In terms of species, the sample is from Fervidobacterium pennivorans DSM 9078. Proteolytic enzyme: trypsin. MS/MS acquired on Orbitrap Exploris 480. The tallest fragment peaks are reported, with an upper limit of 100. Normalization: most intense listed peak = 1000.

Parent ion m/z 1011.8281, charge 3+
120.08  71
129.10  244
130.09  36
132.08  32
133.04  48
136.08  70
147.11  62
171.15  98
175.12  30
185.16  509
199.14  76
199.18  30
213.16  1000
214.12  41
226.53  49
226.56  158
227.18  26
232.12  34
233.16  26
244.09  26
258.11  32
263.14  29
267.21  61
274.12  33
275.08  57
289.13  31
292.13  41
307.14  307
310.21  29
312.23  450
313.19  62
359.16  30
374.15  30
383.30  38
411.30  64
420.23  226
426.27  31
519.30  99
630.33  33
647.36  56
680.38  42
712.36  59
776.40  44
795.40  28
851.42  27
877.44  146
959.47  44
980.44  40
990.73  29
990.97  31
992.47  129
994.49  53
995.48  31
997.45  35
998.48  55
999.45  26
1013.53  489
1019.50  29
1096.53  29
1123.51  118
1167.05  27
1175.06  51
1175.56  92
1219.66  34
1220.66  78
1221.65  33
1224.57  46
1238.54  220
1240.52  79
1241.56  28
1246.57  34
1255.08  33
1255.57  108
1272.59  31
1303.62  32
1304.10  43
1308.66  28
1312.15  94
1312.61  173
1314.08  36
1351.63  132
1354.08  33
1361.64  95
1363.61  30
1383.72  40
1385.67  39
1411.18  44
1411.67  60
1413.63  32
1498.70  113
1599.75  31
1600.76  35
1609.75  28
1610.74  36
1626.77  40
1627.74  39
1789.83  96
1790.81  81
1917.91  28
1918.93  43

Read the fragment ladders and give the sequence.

From precursor m/z 1011.8281 and charge 3+, the neutral mass comes to 3032.462 Da.

y series from the C-terminal end, starting value H2O + H+ (19.018):
y1 147.11: +128.09 = K
y2 307.14: +160.03 = C(+57.02)
y3 420.23: +113.09 = L/I
y4 519.30: +99.07 = V
y5 647.36: +128.06 = Q
y6 776.40: +129.04 = E
y7 877.44: +101.04 = T
y8 992.47: +115.03 = D
y9 1123.51: +131.04 = M
y10 1238.54: +115.03 = D
y11 1351.63: +113.09 = L/I
y12 1498.70: +147.07 = F
y13 1626.77: +128.07 = Q
y14 1789.83: +163.06 = Y
y15 1917.91: +128.08 = K
Beyond the last y ion, up to the whole peptide (MH+): 1115.56 = a gap, left open

Reading the b ions from the N-terminus, with a proton (1.007) as the start:
b2 213.16: +212.15 = a gap that fits L/I + V (order open)
b3 312.23: +99.07 = V
b4 411.30: +99.07 = V

Between the cleavages of b 411.30 and y 1917.91, by the precursor mass: 705.27 = a gap, left open

From these steps alone: [212.15 Da]VV[705.27 Da]KYQFLDMDTEQVLC[Carbamidomethyl]K. Any L could be I.

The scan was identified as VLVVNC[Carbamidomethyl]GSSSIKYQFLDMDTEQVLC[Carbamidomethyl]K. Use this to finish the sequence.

212.15 Da is VL, whose residues add up to 212.152.
705.27 Da is NC[Carbamidomethyl]GSSSI, whose residues add up to 705.275.
Its calculated mass is 3032.466 Da, and the precursor gives 3032.462.

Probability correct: 99%
Annotated peaks: {"y1": 147.11, "y2": 307.14, "y3": 420.23, "y4": 519.30, "y5": 647.36, "y6": 776.40, "y7": 877.44, "y8": 992.47, "y9": 1123.51, "y10": 1238.54, "y11": 1351.63, "y12": 1498.70, "y13": 1626.77, "y14": 1789.83, "y15": 1917.91, "y15++": 959.47, "y20++": 1175.06, "y21++": 1255.08, "y23++": 1361.64, "y24++": 1411.18, "b2": 213.16, "b3": 312.23, "b4": 411.30, "y1-H2O": 129.10, "y1-NH3": 130.09, "y2-H2O": 289.13, "y5-NH3": 630.33, "y13-NH3": 1609.75, "y21-NH3++": 1246.57, "a2": 185.16, "a4": 383.30, "int. VV-CO": 171.15, "int. VV": 199.14, "int. VN": 214.12, "int. EQ": 258.11, "int. LC[Carbamidomethyl]": 274.12, "int. NC[Carbamidomethyl]": 275.08, "int. YQ": 292.13, "int. VVN": 313.19, "int. TEQ": 359.16, "int. VNC[Carbamidomethyl]": 374.15, "int. LVVN": 426.27, "imm(F)": 120.08, "imm(C(cam))": 133.04, "imm(Y)": 136.08, "y20++ 13C": 1175.56, "y13-NH3 13C": 1610.74}